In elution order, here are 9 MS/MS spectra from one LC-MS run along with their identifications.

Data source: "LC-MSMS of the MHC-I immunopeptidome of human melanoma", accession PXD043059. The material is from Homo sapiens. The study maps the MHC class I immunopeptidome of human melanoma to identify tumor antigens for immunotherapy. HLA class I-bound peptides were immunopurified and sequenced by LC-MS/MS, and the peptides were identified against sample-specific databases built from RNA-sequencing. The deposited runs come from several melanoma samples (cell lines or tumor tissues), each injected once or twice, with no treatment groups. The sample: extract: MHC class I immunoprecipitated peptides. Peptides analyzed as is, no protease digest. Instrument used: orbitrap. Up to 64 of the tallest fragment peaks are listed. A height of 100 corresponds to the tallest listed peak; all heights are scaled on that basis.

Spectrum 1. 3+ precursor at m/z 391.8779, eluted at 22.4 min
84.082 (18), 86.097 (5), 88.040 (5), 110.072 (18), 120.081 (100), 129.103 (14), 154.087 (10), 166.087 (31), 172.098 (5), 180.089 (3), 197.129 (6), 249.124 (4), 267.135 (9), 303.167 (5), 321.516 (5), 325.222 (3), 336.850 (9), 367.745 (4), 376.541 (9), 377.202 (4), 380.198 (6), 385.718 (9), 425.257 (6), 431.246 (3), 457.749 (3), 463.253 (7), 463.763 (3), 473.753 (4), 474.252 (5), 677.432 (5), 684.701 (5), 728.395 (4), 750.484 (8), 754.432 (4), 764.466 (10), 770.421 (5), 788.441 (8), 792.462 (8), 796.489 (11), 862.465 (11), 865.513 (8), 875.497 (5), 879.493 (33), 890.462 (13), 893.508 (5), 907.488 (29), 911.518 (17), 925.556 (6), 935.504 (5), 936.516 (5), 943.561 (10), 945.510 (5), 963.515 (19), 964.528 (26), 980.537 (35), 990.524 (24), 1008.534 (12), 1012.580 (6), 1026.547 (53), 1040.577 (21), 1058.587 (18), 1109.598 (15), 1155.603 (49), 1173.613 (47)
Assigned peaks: y1 +F (166.087), y2 +T (267.135), y7 (943.561), y8 +D (1058.587), b6 (770.421), b6²⁺ (385.718), b7 +H (907.488), b8 +T (1008.534), y2-H2O (249.124), y7-H2O (925.556), y8-H2O (1040.577), b6-NH3²⁺ (377.202), b7-NH3 (890.462), b8-H2O (990.524), a1 (88.040), a7 (879.493), a8 (980.537), p (1173.613), imm K-NH3 (84.082), imm H (110.072), imm F (120.081)
Rank 1: DDRKVRHTF [98%]
Formula: C50H80N18O15 | Monoisotopic mass: 1172.6051 Da | Precursor error: +5.8 ppm | Cleavages seen: 5 of 8

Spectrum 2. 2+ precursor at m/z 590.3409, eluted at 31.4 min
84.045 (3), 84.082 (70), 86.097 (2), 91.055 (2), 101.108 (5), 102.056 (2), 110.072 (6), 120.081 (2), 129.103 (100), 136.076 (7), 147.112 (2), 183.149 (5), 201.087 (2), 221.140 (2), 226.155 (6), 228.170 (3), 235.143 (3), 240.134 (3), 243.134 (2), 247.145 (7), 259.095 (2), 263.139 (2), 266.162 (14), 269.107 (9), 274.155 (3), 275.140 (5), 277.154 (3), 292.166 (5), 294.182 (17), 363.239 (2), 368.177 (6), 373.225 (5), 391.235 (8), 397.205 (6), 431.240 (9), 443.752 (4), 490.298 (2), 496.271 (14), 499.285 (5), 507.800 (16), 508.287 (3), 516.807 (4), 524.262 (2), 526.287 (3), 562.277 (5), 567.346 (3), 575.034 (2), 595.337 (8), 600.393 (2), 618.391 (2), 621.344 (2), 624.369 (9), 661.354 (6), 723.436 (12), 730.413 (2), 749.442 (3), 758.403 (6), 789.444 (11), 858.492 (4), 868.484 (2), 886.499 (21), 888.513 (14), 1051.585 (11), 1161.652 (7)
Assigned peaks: y2 +KF (294.182), y3 +H (431.240), y4 +M (562.277), y5 +V (661.354), y6 +K (789.444), y7 +V (888.513), y8 +Y (1051.585), y8²⁺ (526.287), b2 +KY (292.166), b3 +V (391.235), b5 +KV (618.391), b6 +M (749.442), b7 +H (886.499), b7²⁺ (443.752), b8²⁺ +K (507.800), y2-NH3 (277.154), b2-H2O (274.155), b2-NH3 (275.140), b3-H2O (373.225), b5-H2O (600.393), b7-H2O (868.484), b8-NH3²⁺ (499.285), a1 (101.108), a3 (363.239), internal VMH (368.177), internal MHK (397.205), internal KVMH (496.271), imm K-NH3 (84.082), imm H (110.072), imm F (120.081), imm Y (136.076)
Rank 1: KYVKVMHKF [99%]
Formula: C57H90N14O11S | Monoisotopic mass: 1178.6634 Da | Precursor error: +3.2 ppm | Cleavages seen: 8 of 8

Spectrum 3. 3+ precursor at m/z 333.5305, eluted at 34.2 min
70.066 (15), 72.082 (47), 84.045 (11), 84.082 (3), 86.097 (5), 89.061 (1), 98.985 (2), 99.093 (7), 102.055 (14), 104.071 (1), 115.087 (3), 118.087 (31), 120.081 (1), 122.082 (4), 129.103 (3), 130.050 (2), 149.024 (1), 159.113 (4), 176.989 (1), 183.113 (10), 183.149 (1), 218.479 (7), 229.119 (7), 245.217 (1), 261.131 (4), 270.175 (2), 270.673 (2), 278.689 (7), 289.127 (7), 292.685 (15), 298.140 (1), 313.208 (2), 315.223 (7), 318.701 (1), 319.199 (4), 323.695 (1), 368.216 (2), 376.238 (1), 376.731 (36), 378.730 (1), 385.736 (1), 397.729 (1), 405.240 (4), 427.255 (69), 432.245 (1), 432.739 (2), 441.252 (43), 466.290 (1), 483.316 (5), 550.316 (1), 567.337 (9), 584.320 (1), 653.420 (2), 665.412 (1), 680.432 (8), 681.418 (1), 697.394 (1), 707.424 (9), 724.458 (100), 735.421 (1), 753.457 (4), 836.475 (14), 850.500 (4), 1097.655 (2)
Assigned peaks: y1 +V (118.087), b4 (483.316), b5²⁺ +T (292.685), b6 +P (681.418), b7²⁺ +A (376.731), b8²⁺ +E (441.252), y2-H2O (229.119), b4-NH3 (466.290), b5-NH3 (567.337), b7-NH3 (735.421), b7-NH3²⁺ (368.216), b8-H2O²⁺ (432.245), b8-NH3²⁺ (432.739), a6 (653.420), internal PAE (298.140), imm P (70.066), imm V (72.082), imm E-H2O (84.045), imm L/I (86.097), imm E (102.055)
Rank 1: RLGRTPAEV [99%]
Formula: C42H75N15O13 | Monoisotopic mass: 997.5669 Da | Precursor error: +2.8 ppm | Cleavages seen: 5 of 8

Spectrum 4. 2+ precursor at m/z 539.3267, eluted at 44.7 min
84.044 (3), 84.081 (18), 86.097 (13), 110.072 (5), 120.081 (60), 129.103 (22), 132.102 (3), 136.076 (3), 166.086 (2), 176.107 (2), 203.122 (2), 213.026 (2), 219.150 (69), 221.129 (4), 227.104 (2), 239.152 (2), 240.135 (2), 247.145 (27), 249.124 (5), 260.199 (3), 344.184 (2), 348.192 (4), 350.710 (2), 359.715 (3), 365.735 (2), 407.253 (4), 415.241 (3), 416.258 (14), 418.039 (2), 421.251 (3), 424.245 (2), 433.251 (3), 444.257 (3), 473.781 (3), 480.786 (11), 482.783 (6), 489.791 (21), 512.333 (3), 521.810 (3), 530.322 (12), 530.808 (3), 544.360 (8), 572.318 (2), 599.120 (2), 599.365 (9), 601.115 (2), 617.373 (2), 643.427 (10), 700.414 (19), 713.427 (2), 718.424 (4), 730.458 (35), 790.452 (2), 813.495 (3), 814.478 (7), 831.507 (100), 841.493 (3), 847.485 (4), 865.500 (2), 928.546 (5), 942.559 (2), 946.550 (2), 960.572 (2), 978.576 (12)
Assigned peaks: y1 +I (132.102), y2 +K (260.199), y4 +RQ (544.360), y5 +V (643.427), y6 +S (730.458), y6²⁺ (365.735), y7 +T (831.507), y7²⁺ (416.258), y8 +F (978.576), y8²⁺ (489.791), b2 +VF (247.145), b3 +T (348.192), b8 (946.550), b8²⁺ (473.781), y6-NH3 (713.427), y7-H2O (813.495), y7-NH3 (814.478), y7-H2O²⁺ (407.253), y8-H2O (960.572), y8-H2O²⁺ (480.786), b8-H2O (928.546), a2 (219.150), p-H2O²⁺ (530.322), p-NH3²⁺ (530.808), internal FT-CO (221.129), internal FT (249.124), internal TSVR (444.257), internal VRQK (512.333), imm Q-NH3 (84.044), imm K-NH3 (84.081), imm L/I (86.097), imm F (120.081)
Rank 1: VFTSVRQKI [99%]
Formula: C49H84N14O13 | Monoisotopic mass: 1076.6342 Da | Precursor error: +4.3 ppm | Cleavages seen: 7 of 8

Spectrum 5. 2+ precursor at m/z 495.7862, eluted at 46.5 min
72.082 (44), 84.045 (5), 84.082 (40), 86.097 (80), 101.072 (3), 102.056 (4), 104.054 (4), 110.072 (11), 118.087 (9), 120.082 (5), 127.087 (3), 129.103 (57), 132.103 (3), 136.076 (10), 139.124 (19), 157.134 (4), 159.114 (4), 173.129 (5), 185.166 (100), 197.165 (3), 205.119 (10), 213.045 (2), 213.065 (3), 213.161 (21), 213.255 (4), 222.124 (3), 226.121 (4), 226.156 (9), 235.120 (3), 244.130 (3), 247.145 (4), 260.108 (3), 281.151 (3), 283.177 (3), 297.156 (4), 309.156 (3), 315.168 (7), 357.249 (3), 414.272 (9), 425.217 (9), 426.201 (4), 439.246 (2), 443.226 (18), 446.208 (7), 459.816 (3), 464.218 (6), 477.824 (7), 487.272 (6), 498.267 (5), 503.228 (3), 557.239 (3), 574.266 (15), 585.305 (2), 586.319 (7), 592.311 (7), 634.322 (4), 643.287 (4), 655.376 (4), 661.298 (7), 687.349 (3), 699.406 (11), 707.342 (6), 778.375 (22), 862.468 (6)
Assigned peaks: y1 +L (132.103), y3 +PK (357.249), y4 +G (414.272), y6 +GD (586.319), y7 +L (699.406), y8 +Y (862.468), b6 (634.322), p-NH3²⁺ (487.272), internal GPK (283.177), imm K-NH3 (84.082), imm L/I (86.097), imm Y (136.076)
Rank 1: KYLGDGPKL [98%]
Formula: C46H75N11O13 | Monoisotopic mass: 989.5546 Da | Precursor error: +3.3 ppm | Cleavages seen: 6 of 8

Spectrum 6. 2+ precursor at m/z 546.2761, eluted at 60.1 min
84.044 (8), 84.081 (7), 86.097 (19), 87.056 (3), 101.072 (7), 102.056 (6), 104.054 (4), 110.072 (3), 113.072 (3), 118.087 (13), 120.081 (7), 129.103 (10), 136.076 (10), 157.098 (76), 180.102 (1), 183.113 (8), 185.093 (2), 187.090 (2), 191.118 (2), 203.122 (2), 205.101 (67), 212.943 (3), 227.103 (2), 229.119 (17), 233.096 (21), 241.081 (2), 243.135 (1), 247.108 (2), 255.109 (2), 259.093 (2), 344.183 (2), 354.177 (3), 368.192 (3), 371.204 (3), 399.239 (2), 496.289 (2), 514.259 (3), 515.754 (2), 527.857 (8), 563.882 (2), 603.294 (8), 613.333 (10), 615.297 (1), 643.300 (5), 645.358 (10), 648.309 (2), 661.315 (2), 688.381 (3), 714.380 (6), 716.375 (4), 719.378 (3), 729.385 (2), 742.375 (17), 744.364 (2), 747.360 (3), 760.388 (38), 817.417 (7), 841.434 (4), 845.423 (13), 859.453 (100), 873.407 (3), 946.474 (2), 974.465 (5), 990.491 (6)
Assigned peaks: y1 +V (118.087), y5 (645.358), y6 +D (760.388), y7 +V (859.453), y8 +M (990.491), b2 +TM (233.096), b5 +VDR (603.294), b6 +I (716.375), b7 +E (845.423), b8 +E (974.465), y2-H2O (229.119), y6-H2O (742.375), a2 (205.101), a6 (688.381), a8 (946.474), internal EE-H2O (241.081), internal IE (243.135), internal EE (259.093), internal VDR (371.204), internal RIE (399.239), imm E-H2O (84.044), imm L/I (86.097), imm E (102.056), imm M (104.054)
Rank 1: TMVDRIEEV [99%]
Formula: C45H78N12O17S | Monoisotopic mass: 1090.5329 Da | Precursor error: +4.4 ppm | Cleavages seen: 8 of 8

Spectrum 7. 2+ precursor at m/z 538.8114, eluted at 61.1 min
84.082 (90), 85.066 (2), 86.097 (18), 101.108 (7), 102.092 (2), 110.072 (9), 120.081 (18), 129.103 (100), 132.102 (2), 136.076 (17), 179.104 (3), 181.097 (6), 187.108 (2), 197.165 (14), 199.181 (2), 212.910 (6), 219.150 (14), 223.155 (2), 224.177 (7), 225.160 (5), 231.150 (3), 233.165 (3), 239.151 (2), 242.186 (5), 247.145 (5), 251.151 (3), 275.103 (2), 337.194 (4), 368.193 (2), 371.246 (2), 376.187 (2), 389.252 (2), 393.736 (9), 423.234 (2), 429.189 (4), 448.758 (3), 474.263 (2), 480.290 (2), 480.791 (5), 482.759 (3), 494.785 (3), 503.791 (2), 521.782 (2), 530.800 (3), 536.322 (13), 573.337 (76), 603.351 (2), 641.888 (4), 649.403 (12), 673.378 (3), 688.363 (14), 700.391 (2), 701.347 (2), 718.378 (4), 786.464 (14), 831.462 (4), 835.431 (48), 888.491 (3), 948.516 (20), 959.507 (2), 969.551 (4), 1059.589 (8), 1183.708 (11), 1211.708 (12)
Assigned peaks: y4 (474.263), y5 +V (573.337), y6 +D (688.363), y7 +F (835.431), y8 +L (948.516), b2 +KL (242.186), b3 +F (389.252), b5 +DV (603.351), b7 +RE (888.491), b2-H2O (224.177), b2-NH3 (225.160), b3-H2O (371.246), b8-H2O (969.551), a1 (101.108), internal LFD (376.187), imm K-NH3 (84.082), imm L/I (86.097), imm F (120.081)
Rank 1: KLFDVREVA [99%]
Formula: C49H81N13O14 | Monoisotopic mass: 1075.6026 Da | Precursor error: +5.2 ppm | Cleavages seen: 6 of 8

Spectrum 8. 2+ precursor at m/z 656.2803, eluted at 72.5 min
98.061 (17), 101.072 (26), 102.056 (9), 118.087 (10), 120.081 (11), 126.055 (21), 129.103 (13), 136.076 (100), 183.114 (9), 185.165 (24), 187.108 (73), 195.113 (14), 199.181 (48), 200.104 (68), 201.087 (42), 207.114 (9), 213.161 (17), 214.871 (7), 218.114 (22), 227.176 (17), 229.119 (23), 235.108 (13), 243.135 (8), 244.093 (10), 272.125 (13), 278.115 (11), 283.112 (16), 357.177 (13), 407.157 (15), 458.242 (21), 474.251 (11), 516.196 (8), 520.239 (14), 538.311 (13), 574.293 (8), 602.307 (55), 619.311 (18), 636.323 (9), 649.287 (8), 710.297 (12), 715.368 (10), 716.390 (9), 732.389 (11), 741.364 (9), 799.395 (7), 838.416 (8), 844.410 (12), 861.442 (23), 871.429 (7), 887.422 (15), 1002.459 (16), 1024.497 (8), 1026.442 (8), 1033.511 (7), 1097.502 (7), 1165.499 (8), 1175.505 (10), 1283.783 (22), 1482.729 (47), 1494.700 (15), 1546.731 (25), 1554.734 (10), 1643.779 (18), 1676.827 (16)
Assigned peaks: y4 (636.323), y5 +Y (799.395), y4-NH3 (619.311), a2 (283.112), imm Q (101.072), imm F (120.081), imm Y (136.076)
Rank 1: M(ox)YDSYWRQF [90%]
Formula: C61H78N14O17S | Monoisotopic mass: 1310.5390 Da | Precursor error: +5.4 ppm | Cleavages seen: 2 of 8

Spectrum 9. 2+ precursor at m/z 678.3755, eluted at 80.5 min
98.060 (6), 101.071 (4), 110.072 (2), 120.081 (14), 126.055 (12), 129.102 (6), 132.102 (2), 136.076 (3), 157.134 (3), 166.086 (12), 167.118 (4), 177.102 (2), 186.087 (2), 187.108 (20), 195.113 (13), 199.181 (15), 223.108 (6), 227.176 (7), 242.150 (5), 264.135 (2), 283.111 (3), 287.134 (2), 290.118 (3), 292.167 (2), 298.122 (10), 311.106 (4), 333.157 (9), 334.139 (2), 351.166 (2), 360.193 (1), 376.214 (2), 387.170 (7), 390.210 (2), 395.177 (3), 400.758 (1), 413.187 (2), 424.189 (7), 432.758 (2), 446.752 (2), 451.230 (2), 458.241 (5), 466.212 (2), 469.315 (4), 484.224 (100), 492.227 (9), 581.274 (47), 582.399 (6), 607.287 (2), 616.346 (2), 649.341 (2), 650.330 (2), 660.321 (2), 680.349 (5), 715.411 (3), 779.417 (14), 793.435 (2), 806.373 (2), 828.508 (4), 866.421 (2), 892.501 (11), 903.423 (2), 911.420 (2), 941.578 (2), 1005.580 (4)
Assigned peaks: y1 +F (166.086), y2 +G (223.108), y3 +Q (351.166), b2 +M(ox)Y (311.106), b3 +I (424.189), b5 +KQ (680.349), b6 +V (779.417), b6²⁺ (390.210), b7 +I (892.501), b7²⁺ (446.752), b8 +I (1005.580), y3-H2O (333.157), y3-NH3 (334.139), b3-CH4SO (360.193), b5-CH4SO (616.346), b6-CH4SO (715.411), b8-CH4SO (941.578), a2 (283.111), internal IKQV (469.315), imm Q (101.071), imm F (120.081), imm Y (136.076)
Rank 1: M(ox)YIKQVIIQGF [99%]
Formula: C64H102N14O16S | Monoisotopic mass: 1354.7319 Da | Precursor error: +3.4 ppm | Cleavages seen: 8 of 10